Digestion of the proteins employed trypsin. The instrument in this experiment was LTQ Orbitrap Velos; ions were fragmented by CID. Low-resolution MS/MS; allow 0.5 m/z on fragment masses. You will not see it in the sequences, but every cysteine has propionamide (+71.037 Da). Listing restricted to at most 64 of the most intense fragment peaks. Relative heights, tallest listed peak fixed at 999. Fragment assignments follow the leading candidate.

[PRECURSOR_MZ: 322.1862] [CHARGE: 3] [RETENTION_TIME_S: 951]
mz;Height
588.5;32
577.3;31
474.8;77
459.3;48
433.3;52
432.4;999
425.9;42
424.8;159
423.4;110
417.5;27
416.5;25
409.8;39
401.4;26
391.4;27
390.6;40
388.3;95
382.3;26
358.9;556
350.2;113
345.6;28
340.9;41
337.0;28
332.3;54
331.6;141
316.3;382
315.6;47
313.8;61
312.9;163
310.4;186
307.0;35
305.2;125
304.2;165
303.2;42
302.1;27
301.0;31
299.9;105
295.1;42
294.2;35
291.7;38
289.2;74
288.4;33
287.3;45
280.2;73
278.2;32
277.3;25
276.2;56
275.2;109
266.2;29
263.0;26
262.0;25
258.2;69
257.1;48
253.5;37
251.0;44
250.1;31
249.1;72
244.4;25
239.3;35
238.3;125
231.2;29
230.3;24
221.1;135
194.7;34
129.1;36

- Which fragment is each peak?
  275.2 → y2 +QK
388.3 → y3 +L
459.3 → y4 +A
358.9 → y6++ +KE
432.4 → y7++ +F
249.1 → b2 +TF
577.3 → b5 +KEA
423.4 → y7-H2O++
221.1 → a2
316.3 → p-H2O+++

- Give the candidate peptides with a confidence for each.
  TFKEALQK (confidence 99%)

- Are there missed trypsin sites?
  1 found, after K3.

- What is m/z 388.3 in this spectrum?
  m/z 388.3, ion y3, the last 3 residues (LQK), charge 1+.

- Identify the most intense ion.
  Ion: y7++. m/z: 432.4. Corresponds to the last 7 residues (FKEALQK), charge 2+.

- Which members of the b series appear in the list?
  b2 and b5.